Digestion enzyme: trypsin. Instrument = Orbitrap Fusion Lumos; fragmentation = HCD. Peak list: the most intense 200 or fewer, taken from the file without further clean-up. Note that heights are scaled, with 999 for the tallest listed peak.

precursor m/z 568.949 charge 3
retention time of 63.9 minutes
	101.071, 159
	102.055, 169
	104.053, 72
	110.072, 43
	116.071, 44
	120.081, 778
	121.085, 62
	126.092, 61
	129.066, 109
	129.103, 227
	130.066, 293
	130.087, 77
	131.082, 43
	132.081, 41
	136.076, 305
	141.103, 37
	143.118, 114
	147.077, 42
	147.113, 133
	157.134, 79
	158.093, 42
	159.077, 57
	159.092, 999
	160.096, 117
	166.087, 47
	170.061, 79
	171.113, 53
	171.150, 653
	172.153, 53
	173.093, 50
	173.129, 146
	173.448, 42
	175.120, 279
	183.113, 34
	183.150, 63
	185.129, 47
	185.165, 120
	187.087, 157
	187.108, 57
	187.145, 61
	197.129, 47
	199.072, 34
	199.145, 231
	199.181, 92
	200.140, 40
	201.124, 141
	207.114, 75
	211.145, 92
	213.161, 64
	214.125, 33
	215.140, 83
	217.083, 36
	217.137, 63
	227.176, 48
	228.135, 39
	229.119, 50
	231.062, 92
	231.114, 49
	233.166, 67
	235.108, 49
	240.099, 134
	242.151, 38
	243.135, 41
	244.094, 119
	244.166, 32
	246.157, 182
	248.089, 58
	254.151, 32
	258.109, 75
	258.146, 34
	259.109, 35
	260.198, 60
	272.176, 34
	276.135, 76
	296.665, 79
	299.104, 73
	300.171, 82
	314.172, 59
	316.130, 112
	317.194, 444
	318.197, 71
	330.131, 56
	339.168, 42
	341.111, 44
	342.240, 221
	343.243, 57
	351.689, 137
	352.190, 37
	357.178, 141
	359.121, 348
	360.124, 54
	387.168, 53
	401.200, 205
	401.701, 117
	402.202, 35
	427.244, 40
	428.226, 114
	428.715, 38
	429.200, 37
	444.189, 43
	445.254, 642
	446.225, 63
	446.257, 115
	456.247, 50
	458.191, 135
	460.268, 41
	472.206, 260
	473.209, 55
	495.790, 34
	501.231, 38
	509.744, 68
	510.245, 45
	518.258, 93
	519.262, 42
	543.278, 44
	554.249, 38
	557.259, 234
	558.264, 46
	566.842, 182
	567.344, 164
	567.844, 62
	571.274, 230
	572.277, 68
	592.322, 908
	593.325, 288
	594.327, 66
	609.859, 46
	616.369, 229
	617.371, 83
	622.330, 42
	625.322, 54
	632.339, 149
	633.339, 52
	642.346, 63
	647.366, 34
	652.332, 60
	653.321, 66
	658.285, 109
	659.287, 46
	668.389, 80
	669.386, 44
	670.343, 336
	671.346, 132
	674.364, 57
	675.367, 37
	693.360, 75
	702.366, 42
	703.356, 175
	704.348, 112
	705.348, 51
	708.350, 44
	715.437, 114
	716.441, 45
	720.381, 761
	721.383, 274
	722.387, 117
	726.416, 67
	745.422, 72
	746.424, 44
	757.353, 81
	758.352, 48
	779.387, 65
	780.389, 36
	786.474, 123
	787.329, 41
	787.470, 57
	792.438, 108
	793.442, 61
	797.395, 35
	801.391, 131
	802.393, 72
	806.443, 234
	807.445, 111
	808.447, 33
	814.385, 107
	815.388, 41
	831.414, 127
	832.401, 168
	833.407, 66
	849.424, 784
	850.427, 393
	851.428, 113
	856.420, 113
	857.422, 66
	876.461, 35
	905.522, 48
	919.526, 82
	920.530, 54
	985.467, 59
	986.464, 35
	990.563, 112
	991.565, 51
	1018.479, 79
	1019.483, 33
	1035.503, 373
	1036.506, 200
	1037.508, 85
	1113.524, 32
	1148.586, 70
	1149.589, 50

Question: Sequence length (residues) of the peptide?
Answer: 14 residues long.

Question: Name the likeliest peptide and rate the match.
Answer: VVDDQLWEQFQAAR (near certain)

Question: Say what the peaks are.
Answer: 101.071 = Q immonium | 102.055 = E immonium | 120.081 = F immonium | 121.085 = F immonium isotope | 158.093 = y1-NH3 | 159.092 = W immonium | 160.096 = W immonium isotope | 171.150 = a2 | 172.153 = a2 isotope | 175.120 = y1 | 199.145 = b2 | 231.062 = internal DD | 240.099 = internal EQ-H2O | 242.151 = internal QL | 244.094 = internal DQ | 246.157 = y2 | 258.109 = internal EQ | 276.135 = internal QF | 296.665 = y5^2+ | 300.171 = y3-NH3 | 314.172 = b3 | 316.130 = internal WE | 317.194 = y3 | 318.197 = y3 isotope | 330.131 = internal VDD | 357.178 = internal DQL | 359.121 = internal DDQ | 360.124 = internal DDQ isotope | 427.244 = y4-H2O | 428.226 = y4-NH3 | 429.200 = b4 | 444.189 = internal WEQ | 445.254 = y4 | 446.257 = y4 isotope | 458.191 = internal VDDQ | 472.206 = internal DDQL | 473.209 = internal DDQL isotope | 509.744 = y8-NH3^2+ | 510.245 = y8-NH3^2+ isotope | 518.258 = y8^2+ | 557.259 = b5 | 558.264 = b5 isotope | 592.322 = y5 | 593.325 = y5 isotope | 594.327 = y5 2nd isotope | 642.346 = a6 | 652.332 = b6-H2O | 653.321 = b6-NH3 | 670.343 = b6 | 671.346 = b6 isotope | 703.356 = y6-NH3 | 720.381 = y6 | 721.383 = y6 isotope | 722.387 = y6 2nd isotope | 831.414 = y7-H2O | 832.401 = y7-NH3 | 833.407 = y7-NH3 isotope | 849.424 = y7 | 850.427 = y7 isotope | 851.428 = y7 2nd isotope | 856.420 = b7 | 857.422 = b7 isotope | 985.467 = b8 | 986.464 = b8 isotope | 1018.479 = y8-NH3 | 1019.483 = y8-NH3 isotope | 1035.503 = y8 | 1036.506 = y8 isotope | 1037.508 = y8 2nd isotope | 1113.524 = b9 | 1148.586 = y9 | 1149.589 = y9 isotope

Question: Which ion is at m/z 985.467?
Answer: The m/z 985.467 peak is b8, meaning the first 8 residues (VVDDQLWE), charge 1+.

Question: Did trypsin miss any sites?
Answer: No, none.

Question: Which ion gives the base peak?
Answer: The ion observed at m/z 159.092 is W immonium. It represents the immonium ion of tryptophan.

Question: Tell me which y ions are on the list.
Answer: y1, y2, y3, y4, y5, y6, y7, y8 and y9.